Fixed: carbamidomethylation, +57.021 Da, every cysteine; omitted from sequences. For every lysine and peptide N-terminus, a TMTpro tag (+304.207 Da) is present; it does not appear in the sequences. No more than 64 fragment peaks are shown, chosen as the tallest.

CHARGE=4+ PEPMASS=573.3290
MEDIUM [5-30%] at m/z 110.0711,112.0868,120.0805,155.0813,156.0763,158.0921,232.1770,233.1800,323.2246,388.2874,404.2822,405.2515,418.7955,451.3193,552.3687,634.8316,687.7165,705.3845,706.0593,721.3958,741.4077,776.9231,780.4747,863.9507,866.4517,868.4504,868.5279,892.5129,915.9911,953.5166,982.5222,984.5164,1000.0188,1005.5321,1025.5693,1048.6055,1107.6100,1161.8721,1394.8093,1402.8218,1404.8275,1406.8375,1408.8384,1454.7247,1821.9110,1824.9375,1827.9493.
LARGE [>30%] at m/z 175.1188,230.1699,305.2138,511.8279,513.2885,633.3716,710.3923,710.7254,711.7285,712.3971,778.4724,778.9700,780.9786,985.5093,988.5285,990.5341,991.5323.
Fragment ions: {"112.0868": "imm. R-NH3", "158.0921": "y1-NH3", "175.1188": "y1", "305.2138": "cleaved tag", "404.2822": "b1", "405.2515": "y4 2+", "418.7955": "b2 2+", "511.8279": "b4 2+", "513.2885": "y6 2+", "633.3716": "b6 2+", "634.8316": "y8 2+", "706.0593": "b11 3+", "741.4077": "b8 2+", "776.9231": "b9 2+", "1025.5693": "y6", "1454.7247": "y10"}
Interpretation: VKADQDSEAMKR
Match confidence: 99%
Other candidates: none
Modifications: only the fixed ones; Molecular formula: C79[13C]21H171N21[15N]6O30S; Calculated monoisotopic mass: 2289.2933 Da; Precursor mass error: -2.8 ppm; Intensity explained: 23%; Stretches of unproven order: A3-D4, Q5-D6, S7-E8, M10-K11

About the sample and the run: Sample origin: Homo sapiens. enzyme=trypsin. Mass spectrometer Orbitrap Exploris 480, fragmentation HCD.